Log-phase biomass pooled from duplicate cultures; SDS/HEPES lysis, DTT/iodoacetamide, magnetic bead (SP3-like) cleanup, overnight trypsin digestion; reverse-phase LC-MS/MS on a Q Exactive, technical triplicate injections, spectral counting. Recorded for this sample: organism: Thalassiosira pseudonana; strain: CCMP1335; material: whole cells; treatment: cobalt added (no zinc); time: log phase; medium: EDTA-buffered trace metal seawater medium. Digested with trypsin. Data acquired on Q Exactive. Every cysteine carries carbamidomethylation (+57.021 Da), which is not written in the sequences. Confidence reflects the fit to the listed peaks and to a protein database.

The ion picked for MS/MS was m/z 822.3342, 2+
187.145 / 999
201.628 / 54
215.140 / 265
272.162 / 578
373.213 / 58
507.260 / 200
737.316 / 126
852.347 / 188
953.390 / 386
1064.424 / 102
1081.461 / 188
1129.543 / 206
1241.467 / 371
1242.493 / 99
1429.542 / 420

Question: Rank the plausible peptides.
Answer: TIGMCQTDDDCSLK 90%

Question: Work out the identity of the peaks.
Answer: 187.145 [a2], 215.140 [b2], 272.162 [b3], 507.260 [y4], 737.316 [y6], 852.347 [y7], 953.390 [y8], 1064.424 [y9-NH3], 1081.461 [y9], 1429.542 [y12]

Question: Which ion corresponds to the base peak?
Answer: At m/z 187.145 the ion is a2, which denotes the first 2 residues (TI), charge 1+, minus CO.